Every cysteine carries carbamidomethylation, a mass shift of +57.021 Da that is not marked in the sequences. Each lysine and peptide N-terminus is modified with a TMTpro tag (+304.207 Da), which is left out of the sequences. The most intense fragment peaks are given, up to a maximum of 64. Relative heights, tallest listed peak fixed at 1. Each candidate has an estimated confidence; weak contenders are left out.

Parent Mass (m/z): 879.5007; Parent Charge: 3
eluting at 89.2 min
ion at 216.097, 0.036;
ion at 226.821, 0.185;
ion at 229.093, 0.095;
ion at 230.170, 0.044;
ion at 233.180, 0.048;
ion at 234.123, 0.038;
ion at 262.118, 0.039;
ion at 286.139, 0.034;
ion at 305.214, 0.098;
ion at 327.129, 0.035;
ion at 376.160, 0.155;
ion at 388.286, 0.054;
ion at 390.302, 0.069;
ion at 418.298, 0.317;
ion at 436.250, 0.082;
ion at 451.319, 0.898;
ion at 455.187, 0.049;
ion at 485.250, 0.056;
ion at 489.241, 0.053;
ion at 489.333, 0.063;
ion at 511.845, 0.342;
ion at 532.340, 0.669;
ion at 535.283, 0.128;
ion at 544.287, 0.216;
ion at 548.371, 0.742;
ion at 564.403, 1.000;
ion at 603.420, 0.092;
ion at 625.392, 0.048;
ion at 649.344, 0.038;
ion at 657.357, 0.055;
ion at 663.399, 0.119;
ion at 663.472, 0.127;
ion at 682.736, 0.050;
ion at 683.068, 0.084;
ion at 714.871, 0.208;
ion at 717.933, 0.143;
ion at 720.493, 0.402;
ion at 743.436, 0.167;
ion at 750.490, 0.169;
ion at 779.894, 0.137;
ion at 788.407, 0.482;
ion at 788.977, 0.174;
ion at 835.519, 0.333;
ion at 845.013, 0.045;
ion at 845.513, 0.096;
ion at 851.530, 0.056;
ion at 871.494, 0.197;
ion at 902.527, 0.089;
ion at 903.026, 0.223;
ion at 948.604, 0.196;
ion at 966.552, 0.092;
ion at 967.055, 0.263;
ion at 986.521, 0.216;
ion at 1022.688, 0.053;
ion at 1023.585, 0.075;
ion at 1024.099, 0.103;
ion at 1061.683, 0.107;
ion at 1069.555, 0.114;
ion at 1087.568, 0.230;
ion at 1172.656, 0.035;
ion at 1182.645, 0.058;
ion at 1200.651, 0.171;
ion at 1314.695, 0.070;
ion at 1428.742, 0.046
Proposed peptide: LNPNQDTINNFLLN(+0.98)GVIK [99%]
Mods: deamidation on N14; Molecular formula: C106[13C]14H196N26[15N]4O35; Precursor mass error: -1.1 ppm; Share of listed intensity explained: 55%; Protein's organism: Bdellovibrio bacteriovorus
Fragment matches: y2 564.40 | y1 451.32 | b2 532.34 | y4 720.49 | y5 835.52 | b1 418.30 | b7 1087.57 | b6 986.52 | b5 871.49 | y6 948.60 | b8 1200.65 | b4 743.44 | int(NNF) 376.16 | y3 663.47 | b7-H2O 1069.56 | y7 1061.68 | whole tag 305.21 | int(NN) 229.09 | b9 1314.70 | a1 390.30 | b8-H2O 1182.65 | int(INNF) 489.24 | int(PNQD) 455.19 | b10 1428.74 | int(NF) 262.12 | int(NF-CO) 234.12 | a8 1172.66 | int(LN(+0.98)G) 286.14

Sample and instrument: Proteins were proteolysed with trypsin. MS/MS acquired on Orbitrap Fusion Lumos.